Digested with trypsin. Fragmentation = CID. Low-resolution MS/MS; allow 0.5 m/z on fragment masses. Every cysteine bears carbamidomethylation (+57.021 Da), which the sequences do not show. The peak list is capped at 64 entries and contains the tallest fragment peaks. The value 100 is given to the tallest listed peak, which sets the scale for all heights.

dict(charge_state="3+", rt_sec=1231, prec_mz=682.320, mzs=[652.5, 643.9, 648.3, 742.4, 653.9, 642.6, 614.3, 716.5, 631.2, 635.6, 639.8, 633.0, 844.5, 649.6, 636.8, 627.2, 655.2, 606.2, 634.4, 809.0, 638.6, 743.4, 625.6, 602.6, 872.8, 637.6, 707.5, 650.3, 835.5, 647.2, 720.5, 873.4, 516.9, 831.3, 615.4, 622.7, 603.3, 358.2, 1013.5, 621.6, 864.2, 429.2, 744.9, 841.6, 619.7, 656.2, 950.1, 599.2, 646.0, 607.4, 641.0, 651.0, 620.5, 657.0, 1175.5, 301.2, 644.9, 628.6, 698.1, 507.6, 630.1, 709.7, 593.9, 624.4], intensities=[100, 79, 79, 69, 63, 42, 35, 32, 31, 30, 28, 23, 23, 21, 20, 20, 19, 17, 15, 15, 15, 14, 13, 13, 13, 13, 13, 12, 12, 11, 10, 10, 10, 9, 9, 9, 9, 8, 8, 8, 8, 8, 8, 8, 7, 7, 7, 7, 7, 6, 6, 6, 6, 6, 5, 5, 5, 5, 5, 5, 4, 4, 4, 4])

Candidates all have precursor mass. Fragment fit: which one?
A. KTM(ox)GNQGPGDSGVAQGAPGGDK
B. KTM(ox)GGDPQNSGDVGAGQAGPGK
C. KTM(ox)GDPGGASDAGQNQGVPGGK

(B)

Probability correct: 99%
Peak annotations:
y3+ 301.2
y4+ 358.2
y5+ 429.2
b10++ 516.9
b12-H2O++ 593.9
b12++ 602.6
b6+ 606.2
y7+ 614.3
y7+ isotope 615.4
b13++ 652.5
b15-H2O++ 707.5
b15++ 716.5
y16++ 720.5
y9+ 742.4
y9+ isotope 743.4
b16++ 744.9
b17++ 809.0
b8+ 831.3
y10+ 841.6
b18++ 844.5
b19++ 872.8
y12+ 1013.5